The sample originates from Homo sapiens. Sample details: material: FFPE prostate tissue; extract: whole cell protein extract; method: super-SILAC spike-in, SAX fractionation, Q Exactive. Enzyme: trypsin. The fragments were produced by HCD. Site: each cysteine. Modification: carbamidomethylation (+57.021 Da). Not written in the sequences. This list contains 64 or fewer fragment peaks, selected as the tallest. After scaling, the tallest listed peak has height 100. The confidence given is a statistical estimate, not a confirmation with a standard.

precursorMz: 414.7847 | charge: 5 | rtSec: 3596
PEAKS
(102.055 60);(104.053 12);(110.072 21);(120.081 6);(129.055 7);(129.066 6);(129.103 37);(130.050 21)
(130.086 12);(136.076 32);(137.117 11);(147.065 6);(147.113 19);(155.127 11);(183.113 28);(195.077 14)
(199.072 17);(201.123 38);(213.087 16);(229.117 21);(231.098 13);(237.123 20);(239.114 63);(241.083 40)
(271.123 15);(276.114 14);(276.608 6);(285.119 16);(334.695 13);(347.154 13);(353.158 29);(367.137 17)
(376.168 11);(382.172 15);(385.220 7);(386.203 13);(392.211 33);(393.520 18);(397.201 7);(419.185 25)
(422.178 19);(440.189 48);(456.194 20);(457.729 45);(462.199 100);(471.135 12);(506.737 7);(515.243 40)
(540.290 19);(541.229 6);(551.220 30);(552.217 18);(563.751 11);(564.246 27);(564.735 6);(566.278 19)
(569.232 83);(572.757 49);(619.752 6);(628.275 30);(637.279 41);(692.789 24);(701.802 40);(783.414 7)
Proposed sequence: THNSEVEEDDMDKHQQK - 99%
Mods: none; Elemental formula: C82H128N26O35S; Calculated mass: 2068.8756 Da; Precursor neutral mass: 2068.887 Da; Stretches of unproven order: T1-H2, H14-Q16
Assigned peaks: 147.113 y1 | 540.290 y4 | 334.695 y5++ | 783.414 y6 | 392.211 y6++ | 457.729 y7++ | 515.243 y8++ | 572.757 y9++ | 382.172 y9+++ | 637.279 y10++ | 701.802 y11++ | 239.114 b2 | 353.158 b3 | 440.189 b4 | 569.232 b5 | 285.119 b5++ | 129.103 y1-H2O | 130.086 y1-NH3 | 385.220 y3-H2O | 386.203 y3-NH3 | 506.737 y8-NH3++ | 563.751 y9-H2O++ | 564.246 y9-NH3++ | 628.275 y10-H2O++ | 692.789 y11-H2O++ | 422.178 b4-H2O | 551.220 b5-H2O | 276.114 b5-H2O++ | 276.608 b5-NH3++ | 201.123 internal EV-CO | 229.117 internal EV | 102.055 immonium E | 104.053 immonium M | 110.072 immonium H